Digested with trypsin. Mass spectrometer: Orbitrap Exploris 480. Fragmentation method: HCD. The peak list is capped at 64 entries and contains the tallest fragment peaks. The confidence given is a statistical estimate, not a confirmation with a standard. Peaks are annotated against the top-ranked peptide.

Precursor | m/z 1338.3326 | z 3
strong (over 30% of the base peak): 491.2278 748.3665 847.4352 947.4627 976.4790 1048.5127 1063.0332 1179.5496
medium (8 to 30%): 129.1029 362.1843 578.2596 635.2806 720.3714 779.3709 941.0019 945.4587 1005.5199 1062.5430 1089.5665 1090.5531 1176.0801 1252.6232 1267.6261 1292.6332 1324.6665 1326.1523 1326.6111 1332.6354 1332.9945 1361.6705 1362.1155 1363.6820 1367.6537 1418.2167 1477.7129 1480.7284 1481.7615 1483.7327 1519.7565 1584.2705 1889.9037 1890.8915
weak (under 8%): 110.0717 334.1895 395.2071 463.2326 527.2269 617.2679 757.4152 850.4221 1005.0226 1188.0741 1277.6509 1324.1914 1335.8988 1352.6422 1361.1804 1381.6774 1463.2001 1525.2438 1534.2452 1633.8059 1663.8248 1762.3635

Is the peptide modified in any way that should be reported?
Yes, as follows: cyclisation to pyroglutamate on the N-terminus.

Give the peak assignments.
  395.21 y3
  779.37 y7
  850.42 y8
  947.46 y9
  1048.51 y10
  1179.55 y11
  1292.63 y12
  1363.68 y13
  1477.71 y14
  1663.82 y15
  1889.90 y17
  945.46 y17^2
  1188.07 y21^2
  362.18 b3
  491.23 b4
  578.26 b5
  635.28 b6
  748.37 b7
  847.44 b8
  976.48 b9
  1089.57 b10
  1252.62 b11
  1367.65 b12
  1480.73 b13
  1005.02 b18^2
  1062.54 b19^2
  1361.18 b24^2
  617.27 b6-H2O
  1352.64 b24-NH3^2
  1525.24 b27-NH3^2
  334.19 a3
  463.23 a4
  720.37 a7
  1332.64 p-NH3^3
  527.23 internal-PEWN
  110.07 H immonium
  1005.52 b18^2+i
  1361.67 b24^2+i
  1890.89 y17+i

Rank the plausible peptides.
(-17.03)-QLHESGLVELYDLSAKLEDPEWNALMTPAPSAEYGR (confidence 0.90)